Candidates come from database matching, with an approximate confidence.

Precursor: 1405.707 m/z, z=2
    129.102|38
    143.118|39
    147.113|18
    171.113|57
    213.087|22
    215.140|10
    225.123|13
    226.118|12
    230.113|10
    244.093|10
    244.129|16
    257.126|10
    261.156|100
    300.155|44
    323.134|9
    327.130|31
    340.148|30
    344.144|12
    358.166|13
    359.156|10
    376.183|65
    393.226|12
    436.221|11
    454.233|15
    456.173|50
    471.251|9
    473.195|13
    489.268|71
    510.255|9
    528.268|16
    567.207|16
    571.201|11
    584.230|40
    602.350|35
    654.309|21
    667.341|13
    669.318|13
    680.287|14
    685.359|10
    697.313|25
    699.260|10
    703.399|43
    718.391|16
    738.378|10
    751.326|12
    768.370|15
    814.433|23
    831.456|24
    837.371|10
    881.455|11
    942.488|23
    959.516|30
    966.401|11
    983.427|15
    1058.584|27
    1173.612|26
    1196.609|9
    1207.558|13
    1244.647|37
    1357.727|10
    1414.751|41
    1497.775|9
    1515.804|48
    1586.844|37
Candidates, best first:
1) GLELDPN[+0.9840]NEQLATGLADVQQTIIDNK (prob. 65%)
2) GLELDPNN[+0.9840]EQLATGLADVQQTIIDNK (prob. 35%)
Observed mass: 2809.399 Da
Peak identities under the best match: 147.113: y1 +K | 261.156: y2 +N | 376.183: y3 +D | 489.268: y4 +I | 602.350: y5 +I | 703.399: y6 +T | 831.456: y7 +Q | 959.516: y8 +Q | 1058.584: y9 +V | 1173.612: y10 +D | 1244.647: y11 +A | 1357.727: y12 +L | 1414.751: y13 +G | 1515.804: y14 +T | 1586.844: y15 +A | 171.113: b2 +GL | 300.155: b3 +E | 528.268: b5 +LD | 983.427: b9 | 129.102: y1-H2O | 244.129: y2-NH3 | 359.156: y3-NH3 | 814.433: y7-NH3 | 942.488: y8-NH3 | 510.255: b5-H2O | 837.371: b8-NH3 | 966.401: b9-NH3 | 1207.558: b11-NH3 | 143.118: a2 | 213.087: int DP | 215.140: int TI | 230.113: int QT | 244.093: int NE | 257.126: int QQ | 327.130: int PN[+0.9840]N | 456.173: int PN[+0.9840]NE | 584.230: int PN[+0.9840]NEQ | 697.313: int PN[+0.9840]NEQL

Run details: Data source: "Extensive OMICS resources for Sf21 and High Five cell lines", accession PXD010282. The study's record names Spodoptera frugiperda and Trichoplusia ni. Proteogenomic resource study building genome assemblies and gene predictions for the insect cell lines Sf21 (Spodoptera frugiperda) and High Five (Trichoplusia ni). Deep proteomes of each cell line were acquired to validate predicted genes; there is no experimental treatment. Sample conditions: strain: Sf21; material: cells; extract: tryptic peptides, high pH reversed-phase prefractionated; method: MaxQuant Andromeda peak list, HCD FTMS. Enzyme: trypsin. The peak lists were processed by MaxQuant, which moves fragments of known charge to their 1+ m/z.